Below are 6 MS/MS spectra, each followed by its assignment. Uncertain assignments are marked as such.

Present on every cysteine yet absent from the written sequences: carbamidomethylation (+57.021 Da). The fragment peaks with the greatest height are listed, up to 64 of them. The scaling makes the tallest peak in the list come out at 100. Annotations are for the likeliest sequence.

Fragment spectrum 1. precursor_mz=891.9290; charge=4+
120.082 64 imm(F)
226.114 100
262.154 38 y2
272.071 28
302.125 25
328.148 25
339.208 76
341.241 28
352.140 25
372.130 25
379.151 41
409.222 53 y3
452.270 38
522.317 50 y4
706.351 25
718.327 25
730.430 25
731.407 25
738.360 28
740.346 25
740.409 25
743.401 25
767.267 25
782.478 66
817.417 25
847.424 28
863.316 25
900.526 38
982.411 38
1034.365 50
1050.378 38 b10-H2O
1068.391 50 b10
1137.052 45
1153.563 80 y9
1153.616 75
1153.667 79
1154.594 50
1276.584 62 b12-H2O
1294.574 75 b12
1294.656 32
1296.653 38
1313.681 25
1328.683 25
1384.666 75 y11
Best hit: EATDDGHNNNLLPQIIQCFACPNCFLLFSR (confidence 0.60)
Precursor neutral mass: 3563.687 Da

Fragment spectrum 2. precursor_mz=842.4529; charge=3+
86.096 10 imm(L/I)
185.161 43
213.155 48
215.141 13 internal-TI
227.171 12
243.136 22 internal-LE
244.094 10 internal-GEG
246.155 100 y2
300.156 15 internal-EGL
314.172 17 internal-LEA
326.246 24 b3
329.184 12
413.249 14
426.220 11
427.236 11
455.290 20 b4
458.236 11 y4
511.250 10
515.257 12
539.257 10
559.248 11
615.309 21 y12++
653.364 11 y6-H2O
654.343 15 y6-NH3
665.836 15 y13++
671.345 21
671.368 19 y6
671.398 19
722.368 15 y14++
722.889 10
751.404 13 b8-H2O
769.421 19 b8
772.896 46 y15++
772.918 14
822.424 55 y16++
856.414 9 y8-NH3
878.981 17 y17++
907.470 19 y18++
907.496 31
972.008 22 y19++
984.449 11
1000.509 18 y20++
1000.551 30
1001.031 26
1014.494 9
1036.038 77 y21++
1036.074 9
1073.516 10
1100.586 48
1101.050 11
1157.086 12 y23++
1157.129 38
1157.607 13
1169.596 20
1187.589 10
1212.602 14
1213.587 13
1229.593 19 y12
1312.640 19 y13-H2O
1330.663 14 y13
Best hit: VLLEAGEGLVTITPTTGSDGRPDAR (confidence 0.99)
Mods: none
Chemical formula: C107H181N31O39
Species: Homo sapiens
Precursor neutral mass: 2524.337 Da

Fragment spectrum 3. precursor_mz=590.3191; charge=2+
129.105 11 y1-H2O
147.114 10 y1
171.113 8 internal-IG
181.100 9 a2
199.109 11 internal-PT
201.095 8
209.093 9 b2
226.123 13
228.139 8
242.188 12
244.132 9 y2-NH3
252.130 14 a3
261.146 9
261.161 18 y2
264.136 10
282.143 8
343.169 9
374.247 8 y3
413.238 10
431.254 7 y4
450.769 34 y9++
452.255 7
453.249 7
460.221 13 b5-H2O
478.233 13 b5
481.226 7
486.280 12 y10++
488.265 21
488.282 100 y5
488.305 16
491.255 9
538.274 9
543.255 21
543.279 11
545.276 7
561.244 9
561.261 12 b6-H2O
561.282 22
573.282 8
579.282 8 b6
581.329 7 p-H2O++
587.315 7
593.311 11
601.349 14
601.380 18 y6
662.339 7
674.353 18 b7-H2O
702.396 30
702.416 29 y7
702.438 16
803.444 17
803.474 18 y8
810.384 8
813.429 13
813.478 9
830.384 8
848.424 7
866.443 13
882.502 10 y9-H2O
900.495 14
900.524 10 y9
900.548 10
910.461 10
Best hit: (pyro)-QPAPTTIGGLNK (confidence 0.99)
Mods: cyclisation to pyroglutamate on the N-terminus
Chemical formula: C52H86N14O17
Species: Homo sapiens
Precursor neutral mass: 1178.624 Da

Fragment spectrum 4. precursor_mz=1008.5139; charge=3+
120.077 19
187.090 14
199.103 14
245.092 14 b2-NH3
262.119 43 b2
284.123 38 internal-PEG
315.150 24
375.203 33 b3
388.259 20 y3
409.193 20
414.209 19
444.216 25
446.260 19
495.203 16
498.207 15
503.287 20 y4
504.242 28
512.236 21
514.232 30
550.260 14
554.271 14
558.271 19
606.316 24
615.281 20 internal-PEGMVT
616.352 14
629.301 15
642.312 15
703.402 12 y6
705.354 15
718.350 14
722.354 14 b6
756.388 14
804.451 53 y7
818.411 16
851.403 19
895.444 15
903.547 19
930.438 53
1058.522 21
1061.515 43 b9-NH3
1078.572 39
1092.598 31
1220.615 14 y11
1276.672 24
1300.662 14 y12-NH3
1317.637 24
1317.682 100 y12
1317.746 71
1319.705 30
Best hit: FNLAEFQEVWQQSVPEGMVTSLDQLK (confidence 0.90)
Mods: none
Chemical formula: C136H207N33O43S
Species: Homo sapiens
Precursor neutral mass: 3022.520 Da

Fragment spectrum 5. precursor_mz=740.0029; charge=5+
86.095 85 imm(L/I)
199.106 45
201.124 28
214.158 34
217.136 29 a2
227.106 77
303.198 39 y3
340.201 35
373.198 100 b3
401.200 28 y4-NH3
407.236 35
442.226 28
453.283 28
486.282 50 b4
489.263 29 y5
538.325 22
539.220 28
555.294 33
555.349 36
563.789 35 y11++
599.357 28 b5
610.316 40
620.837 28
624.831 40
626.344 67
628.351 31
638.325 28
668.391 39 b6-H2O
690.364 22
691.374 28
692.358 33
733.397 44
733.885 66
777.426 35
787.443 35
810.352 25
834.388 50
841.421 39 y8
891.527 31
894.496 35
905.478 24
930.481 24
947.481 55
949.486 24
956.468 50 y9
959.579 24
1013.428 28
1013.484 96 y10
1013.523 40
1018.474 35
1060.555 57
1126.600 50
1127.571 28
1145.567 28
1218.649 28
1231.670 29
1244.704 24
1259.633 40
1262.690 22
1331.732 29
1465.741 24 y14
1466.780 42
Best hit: IMQLISIAPENLQHDIITSLPEILGDSQHADVGK (confidence 0.90)
Mods: none
Chemical formula: C162H267N43O53S
Species: Homo sapiens
Precursor neutral mass: 3694.978 Da

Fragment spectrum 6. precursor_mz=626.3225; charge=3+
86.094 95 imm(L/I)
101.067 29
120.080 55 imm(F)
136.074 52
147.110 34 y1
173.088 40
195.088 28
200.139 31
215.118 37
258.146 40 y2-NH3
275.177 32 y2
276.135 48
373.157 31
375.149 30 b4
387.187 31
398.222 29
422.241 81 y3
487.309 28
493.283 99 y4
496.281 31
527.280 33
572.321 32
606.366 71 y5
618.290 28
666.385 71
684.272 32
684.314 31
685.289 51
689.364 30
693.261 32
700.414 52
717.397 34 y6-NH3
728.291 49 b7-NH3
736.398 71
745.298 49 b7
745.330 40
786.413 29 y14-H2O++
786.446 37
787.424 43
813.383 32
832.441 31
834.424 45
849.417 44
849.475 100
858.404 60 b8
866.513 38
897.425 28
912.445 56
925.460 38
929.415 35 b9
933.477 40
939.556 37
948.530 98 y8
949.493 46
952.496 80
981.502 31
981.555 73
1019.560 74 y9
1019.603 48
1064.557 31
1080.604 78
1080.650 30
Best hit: TGESQNQLAVDQIAFQK (confidence 0.99)
Mods: none
Chemical formula: C80H129N23O29
Species: Homo sapiens
Precursor neutral mass: 1875.946 Da

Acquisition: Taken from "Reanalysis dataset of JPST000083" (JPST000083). The sample was obtained from Homo sapiens. The digesting enzyme was trypsin. Acquisition was done on TripleTOF 5600.